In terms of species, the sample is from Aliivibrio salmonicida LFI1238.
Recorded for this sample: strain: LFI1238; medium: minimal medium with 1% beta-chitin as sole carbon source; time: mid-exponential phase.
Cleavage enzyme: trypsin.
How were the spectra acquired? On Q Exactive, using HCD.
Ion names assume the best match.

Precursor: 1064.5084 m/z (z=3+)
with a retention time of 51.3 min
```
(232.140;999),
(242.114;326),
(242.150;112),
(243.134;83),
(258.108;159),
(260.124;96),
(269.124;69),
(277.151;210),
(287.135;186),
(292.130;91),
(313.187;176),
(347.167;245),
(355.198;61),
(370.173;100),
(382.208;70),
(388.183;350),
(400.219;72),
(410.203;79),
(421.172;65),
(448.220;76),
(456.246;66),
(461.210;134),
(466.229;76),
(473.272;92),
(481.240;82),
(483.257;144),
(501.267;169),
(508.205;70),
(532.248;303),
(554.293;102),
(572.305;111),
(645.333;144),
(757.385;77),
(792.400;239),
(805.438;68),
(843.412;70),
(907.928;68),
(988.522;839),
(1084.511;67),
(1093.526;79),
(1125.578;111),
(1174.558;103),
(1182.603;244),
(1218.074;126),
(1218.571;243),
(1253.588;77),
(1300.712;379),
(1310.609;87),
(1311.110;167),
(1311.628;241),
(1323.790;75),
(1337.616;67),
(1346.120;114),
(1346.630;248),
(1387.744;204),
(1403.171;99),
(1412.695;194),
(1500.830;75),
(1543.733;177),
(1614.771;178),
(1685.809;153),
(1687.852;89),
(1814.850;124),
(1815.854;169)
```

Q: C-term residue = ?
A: Arginine [R].

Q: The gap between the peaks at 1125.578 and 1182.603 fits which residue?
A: Observed 57.025, residue mass 57.021, matched to glycine (G).

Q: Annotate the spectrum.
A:
232.140: y2
242.114: b3-H2O
242.150: internal-QL
243.134: internal-EI
258.108: internal-QE
260.124: b3
269.124: internal-SAQ-H2O
287.135: internal-SAQ
292.130: internal-YQ
313.187: internal-AQL
347.167: y3
370.173: b4-H2O
388.183: b4
400.219: internal-SAQL
421.172: internal-YQE
461.210: y4
473.272: a5
483.257: b5-H2O
501.267: b5
508.205: internal-SYQE
532.248: y5
554.293: b6-H2O
572.305: b6
645.333: y6
757.385: b8
792.400: y7
843.412: y16^2
907.928: y17^2
988.522: y9
1084.511: y20-NH3^2
1125.578: y10
1174.558: y21^2
1182.603: y11
1218.074: y22^2
1218.571: y22^2+i
1253.588: y23^2
1310.609: y24^2
1311.110: y24^2+i
1337.616: y25-NH3^2
1346.120: y25^2
1346.630: y25^2+i
1412.695: y13
1543.733: y14
1614.771: y15
1685.809: y16
1814.850: y17
1815.854: y17+i

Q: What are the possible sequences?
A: TSAQLANASYQEIEAAMTEGHPVFIANN[Deamidated]GR (0.99)

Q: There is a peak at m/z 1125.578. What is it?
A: The peak at m/z 1125.578 comes from y10, that is, the last 10 residues (HPVFIANNGR), charge 1+.

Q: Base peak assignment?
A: m/z 232.140 is y2: the last 2 residues (GR), charge 1+.